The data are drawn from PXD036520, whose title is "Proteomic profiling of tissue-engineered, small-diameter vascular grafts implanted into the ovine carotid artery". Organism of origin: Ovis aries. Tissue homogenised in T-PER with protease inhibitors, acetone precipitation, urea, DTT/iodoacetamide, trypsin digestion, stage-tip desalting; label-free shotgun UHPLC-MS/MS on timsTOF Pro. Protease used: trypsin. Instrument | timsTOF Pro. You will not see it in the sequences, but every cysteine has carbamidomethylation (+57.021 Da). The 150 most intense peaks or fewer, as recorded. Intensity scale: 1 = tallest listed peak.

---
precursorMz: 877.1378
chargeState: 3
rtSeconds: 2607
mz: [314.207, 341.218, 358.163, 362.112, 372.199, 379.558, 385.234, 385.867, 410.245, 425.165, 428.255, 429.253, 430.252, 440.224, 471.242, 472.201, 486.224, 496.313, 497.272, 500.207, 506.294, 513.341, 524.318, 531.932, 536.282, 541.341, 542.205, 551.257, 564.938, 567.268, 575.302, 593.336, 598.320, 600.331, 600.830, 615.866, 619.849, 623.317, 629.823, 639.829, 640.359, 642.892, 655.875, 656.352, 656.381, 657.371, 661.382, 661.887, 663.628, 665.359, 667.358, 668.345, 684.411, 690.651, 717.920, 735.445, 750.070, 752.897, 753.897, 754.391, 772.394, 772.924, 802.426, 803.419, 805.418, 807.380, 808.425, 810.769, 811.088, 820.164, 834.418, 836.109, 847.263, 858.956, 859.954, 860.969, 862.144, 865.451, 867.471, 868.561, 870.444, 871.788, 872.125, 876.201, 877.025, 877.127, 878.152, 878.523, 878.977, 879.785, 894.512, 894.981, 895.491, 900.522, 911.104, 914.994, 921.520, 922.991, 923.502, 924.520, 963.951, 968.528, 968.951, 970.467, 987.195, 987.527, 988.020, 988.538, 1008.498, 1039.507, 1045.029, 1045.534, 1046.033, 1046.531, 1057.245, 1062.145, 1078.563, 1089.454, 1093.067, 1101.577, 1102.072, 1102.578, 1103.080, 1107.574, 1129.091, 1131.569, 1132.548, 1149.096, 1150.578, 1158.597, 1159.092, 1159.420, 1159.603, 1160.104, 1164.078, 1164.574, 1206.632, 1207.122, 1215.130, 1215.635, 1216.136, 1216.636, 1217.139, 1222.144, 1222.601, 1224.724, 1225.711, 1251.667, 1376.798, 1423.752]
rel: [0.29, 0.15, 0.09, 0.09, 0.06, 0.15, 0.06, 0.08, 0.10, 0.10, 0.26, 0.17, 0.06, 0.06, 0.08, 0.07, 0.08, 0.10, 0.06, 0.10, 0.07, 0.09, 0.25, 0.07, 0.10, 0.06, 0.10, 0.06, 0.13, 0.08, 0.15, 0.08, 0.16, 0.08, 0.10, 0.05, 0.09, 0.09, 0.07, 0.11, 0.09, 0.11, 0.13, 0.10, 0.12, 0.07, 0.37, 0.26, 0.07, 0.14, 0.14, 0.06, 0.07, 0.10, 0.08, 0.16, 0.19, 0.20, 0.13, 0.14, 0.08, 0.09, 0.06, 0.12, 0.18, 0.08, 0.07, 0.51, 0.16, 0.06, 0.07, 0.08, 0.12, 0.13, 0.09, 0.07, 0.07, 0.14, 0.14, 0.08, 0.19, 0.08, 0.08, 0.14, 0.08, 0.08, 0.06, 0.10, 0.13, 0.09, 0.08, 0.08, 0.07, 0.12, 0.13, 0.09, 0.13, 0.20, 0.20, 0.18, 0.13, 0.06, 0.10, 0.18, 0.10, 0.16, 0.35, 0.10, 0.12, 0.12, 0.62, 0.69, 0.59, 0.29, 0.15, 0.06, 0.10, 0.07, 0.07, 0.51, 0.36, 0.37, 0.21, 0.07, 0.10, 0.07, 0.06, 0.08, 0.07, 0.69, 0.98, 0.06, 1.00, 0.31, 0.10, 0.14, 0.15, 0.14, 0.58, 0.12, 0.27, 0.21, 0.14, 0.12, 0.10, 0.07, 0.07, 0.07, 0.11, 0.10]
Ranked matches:
#1 SIINLDEGALVQVQNWDGKSTTIK	0.90
Modifications: none
Elemental formula: C115H189N31O39
Theoretical neutral mass: 2628.3759 Da
Mass error: +6.0 ppm
Intensity explained: 45%
Bonds covered: 10 of 23
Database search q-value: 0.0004
Measured neutral mass: 2628.392 Da
Explained peaks: b(3) at 314.21; int(IIN) at 341.22; int(LDE) at 358.16; b(4)-H2O at 410.25; b(4) at 428.26; int(NLDE) at 472.20; a(5) at 513.34; b(5)-NH3 at 524.32; b(5) at 541.34; y(10)++ at 575.30; b(6) at 656.35; y(13)++ at 752.90; y(14)++ at 802.43; y(15)++ at 858.96; prec+++ at 877.13; y(17)++ at 922.99; y(19)++ at 1045.03; y(19)++ iso1 at 1045.53; y(19)++ iso2 at 1046.03; y(19)++ iso3 at 1046.53; y(20)-NH3++ at 1093.07; y(20)++ at 1101.58; y(20)++ iso1 at 1102.07; y(20)++ iso2 at 1102.58; y(20)++ iso3 at 1103.08; y(10)-H2O at 1131.57; y(10)-NH3 at 1132.55; y(21)++ at 1158.60; y(21)++ iso1 at 1159.09; y(21)++ iso2 at 1159.60; y(21)++ iso3 at 1160.10; y(22)-NH3++ at 1206.63; y(22)++ at 1215.13; y(22)++ iso1 at 1215.64; y(22)++ iso2 at 1216.14; y(22)++ iso3 at 1216.64